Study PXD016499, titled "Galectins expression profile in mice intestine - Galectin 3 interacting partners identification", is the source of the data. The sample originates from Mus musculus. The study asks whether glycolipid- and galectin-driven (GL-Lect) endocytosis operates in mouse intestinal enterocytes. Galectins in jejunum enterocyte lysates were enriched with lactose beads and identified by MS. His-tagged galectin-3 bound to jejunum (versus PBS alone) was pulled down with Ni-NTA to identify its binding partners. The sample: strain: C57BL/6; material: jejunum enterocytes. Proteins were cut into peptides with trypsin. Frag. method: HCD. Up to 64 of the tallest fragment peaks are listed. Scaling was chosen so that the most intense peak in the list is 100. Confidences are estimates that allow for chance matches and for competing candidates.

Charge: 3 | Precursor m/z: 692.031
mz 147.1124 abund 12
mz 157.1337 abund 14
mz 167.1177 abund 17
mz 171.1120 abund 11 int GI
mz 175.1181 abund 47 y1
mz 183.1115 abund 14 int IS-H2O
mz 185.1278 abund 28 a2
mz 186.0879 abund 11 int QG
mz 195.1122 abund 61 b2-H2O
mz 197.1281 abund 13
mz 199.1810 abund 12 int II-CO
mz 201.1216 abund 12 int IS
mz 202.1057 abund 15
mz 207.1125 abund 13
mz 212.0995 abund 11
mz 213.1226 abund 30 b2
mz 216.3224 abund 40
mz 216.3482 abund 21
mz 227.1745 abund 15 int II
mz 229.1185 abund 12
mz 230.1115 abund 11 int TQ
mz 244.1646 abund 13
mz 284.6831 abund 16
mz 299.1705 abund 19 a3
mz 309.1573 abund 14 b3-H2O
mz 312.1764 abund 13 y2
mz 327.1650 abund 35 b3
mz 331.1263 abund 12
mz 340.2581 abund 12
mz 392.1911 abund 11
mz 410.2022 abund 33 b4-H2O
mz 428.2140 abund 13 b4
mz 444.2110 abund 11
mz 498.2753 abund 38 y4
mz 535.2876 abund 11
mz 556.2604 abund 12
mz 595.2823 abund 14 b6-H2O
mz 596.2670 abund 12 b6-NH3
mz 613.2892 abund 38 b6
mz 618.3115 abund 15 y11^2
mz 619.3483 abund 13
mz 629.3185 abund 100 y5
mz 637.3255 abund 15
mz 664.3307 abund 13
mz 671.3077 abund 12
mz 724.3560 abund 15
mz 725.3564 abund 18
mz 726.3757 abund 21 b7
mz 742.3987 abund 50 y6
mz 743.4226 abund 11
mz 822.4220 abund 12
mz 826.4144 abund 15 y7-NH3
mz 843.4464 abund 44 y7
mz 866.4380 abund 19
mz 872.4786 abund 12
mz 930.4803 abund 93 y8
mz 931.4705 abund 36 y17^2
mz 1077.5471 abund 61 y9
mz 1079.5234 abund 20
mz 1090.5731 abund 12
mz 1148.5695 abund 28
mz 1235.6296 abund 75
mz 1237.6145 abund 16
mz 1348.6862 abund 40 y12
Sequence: [+42.0106]-LGNTQGIISAFSTIMSVHR
Certainty: very likely, 85%
Alternative assignments: other [long shot, 15%]
Mods: acetylation on the N-terminus
Elemental formula: C90H148N26O28S
Intensity explained: 63%
Protein: ATP synthase peripheral stalk subunit OSCP, mitochondrial (Atp5po, Q9DB20)
Residues: 118-136
Taxon: Mus musculus
Residues whose order the peaks leave open: L1-G2, Q5-G6, S9-A10, S16-V17